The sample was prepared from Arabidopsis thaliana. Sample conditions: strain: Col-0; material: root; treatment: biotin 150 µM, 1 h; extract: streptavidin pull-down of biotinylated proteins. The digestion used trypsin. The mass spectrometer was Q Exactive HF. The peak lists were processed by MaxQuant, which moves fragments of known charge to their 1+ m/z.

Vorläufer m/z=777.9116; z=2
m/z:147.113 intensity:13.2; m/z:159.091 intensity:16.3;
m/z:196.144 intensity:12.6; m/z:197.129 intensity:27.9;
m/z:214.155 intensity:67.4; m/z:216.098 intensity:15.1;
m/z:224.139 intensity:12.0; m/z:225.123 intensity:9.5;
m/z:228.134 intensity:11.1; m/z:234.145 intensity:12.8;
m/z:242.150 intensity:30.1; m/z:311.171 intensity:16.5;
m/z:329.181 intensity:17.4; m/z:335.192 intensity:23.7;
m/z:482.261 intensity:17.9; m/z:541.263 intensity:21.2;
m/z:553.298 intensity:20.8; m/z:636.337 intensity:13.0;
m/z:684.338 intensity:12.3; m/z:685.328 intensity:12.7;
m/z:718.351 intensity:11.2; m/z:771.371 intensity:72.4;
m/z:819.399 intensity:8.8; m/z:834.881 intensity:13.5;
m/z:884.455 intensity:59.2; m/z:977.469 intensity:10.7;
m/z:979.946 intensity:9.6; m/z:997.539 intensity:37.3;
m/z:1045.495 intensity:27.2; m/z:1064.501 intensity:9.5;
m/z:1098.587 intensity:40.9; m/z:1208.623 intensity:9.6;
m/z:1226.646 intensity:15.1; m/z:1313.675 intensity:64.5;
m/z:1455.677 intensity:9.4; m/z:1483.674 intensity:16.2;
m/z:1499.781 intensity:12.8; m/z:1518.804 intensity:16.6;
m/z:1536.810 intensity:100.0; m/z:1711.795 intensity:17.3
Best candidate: QLSQTLISMAFTSK
Reliability: secure, 99%
PTMs: none
Theoretical neutral mass: 1553.8123 Da
Error: -2.4 ppm
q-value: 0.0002
Neutral mass: 1553.809 Da
Annotated peaks:
m/z:147.113 intensity:13.2 id:y1; m/z:159.091 intensity:16.3 id:unassigned;
m/z:196.144 intensity:12.6 id:unassigned; m/z:197.129 intensity:27.9 id:unassigned;
m/z:214.155 intensity:67.4 id:a2; m/z:216.098 intensity:15.1 id:SQ internal;
m/z:224.139 intensity:12.0 id:b2-H2O; m/z:225.123 intensity:9.5 id:b2-NH3;
m/z:228.134 intensity:11.1 id:unassigned; m/z:234.145 intensity:12.8 id:y2;
m/z:242.150 intensity:30.1 id:b2; m/z:311.171 intensity:16.5 id:b3-H2O;
m/z:329.181 intensity:17.4 id:b3; m/z:335.192 intensity:23.7 id:y3;
m/z:482.261 intensity:17.9 id:y4; m/z:541.263 intensity:21.2 id:b5-NH3;
m/z:553.298 intensity:20.8 id:y5; m/z:636.337 intensity:13.0 id:unassigned;
m/z:684.338 intensity:12.3 id:y6; m/z:685.328 intensity:12.7 id:unassigned;
m/z:718.351 intensity:11.2 id:unassigned; m/z:771.371 intensity:72.4 id:y7;
m/z:819.399 intensity:8.8 id:unassigned; m/z:834.881 intensity:13.5 id:unassigned;
m/z:884.455 intensity:59.2 id:y8; m/z:977.469 intensity:10.7 id:unassigned;
m/z:979.946 intensity:9.6 id:unassigned; m/z:997.539 intensity:37.3 id:y9;
m/z:1045.495 intensity:27.2 id:unassigned; m/z:1064.501 intensity:9.5 id:unassigned;
m/z:1098.587 intensity:40.9 id:y10; m/z:1208.623 intensity:9.6 id:y11-H2O;
m/z:1226.646 intensity:15.1 id:y11; m/z:1313.675 intensity:64.5 id:y12;
m/z:1455.677 intensity:9.4 id:unassigned; m/z:1483.674 intensity:16.2 id:unassigned;
m/z:1499.781 intensity:12.8 id:unassigned; m/z:1518.804 intensity:16.6 id:unassigned;
m/z:1536.810 intensity:100.0 id:unassigned; m/z:1711.795 intensity:17.3 id:unassigned